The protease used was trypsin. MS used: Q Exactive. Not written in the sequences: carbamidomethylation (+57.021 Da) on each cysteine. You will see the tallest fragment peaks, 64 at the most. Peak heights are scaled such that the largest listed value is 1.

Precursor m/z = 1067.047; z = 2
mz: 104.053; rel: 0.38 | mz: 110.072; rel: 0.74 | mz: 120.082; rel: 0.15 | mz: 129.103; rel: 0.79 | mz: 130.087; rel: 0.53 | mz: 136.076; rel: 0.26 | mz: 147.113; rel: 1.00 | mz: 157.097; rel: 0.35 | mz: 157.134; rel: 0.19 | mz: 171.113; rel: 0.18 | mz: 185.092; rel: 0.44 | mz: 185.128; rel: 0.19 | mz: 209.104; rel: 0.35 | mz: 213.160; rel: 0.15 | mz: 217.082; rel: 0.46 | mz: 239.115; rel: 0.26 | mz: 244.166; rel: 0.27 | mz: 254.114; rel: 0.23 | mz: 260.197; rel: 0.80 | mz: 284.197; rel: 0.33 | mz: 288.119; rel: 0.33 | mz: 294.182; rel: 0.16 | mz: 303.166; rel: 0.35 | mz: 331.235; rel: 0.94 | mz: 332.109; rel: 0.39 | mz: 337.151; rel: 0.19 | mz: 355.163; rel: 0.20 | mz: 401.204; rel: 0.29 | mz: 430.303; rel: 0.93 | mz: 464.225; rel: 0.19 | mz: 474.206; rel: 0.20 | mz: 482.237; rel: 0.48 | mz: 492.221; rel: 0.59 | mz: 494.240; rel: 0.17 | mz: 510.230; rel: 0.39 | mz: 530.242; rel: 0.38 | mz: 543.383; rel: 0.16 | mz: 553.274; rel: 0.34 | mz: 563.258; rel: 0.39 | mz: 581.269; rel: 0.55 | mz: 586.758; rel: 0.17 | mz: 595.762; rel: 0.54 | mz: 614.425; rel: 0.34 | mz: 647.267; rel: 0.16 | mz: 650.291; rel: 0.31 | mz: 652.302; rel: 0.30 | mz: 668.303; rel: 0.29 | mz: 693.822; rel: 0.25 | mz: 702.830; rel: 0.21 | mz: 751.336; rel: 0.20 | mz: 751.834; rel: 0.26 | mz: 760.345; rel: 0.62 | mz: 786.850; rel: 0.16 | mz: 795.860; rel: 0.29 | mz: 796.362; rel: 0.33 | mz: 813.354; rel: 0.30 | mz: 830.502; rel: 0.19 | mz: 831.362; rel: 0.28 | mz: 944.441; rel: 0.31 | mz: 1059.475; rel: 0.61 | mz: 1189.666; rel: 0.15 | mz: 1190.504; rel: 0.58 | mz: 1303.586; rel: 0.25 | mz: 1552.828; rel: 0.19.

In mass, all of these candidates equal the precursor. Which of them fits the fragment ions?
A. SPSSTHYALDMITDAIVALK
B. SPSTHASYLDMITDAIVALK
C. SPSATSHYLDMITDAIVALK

Chosen: B (SPSTHASYLDMITDAIVALK).

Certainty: 99%
Labelled peaks: Imm-M = 104.053 | Imm-H = 110.072 | y1-H2O = 129.103 | y1-NH3 = 130.087 | Imm-Y = 136.076 | y1 = 147.113 | a2 = 157.097 | int AI-CO = 157.134 | int VA = 171.113 | b2 = 185.092 | int AI = 185.128 | int HA = 209.104 | int IV = 213.160 | int TD = 217.082 | int TH = 239.115 | b3-H2O = 254.114 | y2 = 260.197 | int AIV = 284.197 | int TDA = 288.119 | y3 = 331.235 | b4-H2O = 355.163 | int ITDA = 401.204 | y4 = 430.303 | a5 = 482.237 | b5-H2O = 492.221 | int PSTHA = 494.240 | b5 = 510.230 | b10^2 = 530.242 | y5 = 543.383 | a6 = 553.274 | b6-H2O = 563.258 | b6 = 581.269 | b11-H2O^2 = 586.758 | b11^2 = 595.762 | y6 = 614.425 | b7-H2O = 650.291 | b12^2 = 652.302 | b7 = 668.303 | b13-H2O^2 = 693.822 | b13^2 = 702.830 | b14-H2O^2 = 751.336 | b14-H2O^2 isotope = 751.834 | b14^2 = 760.345 | b15-H2O^2 = 786.850 | b15^2 = 795.860 | b15^2 isotope = 796.362 | b8-H2O = 813.354 | y8 = 830.502 | b8 = 831.362 | b9 = 944.441 | b10 = 1059.475 | y11 = 1189.666 | b11 = 1190.504 | b12 = 1303.586 | y14 = 1552.828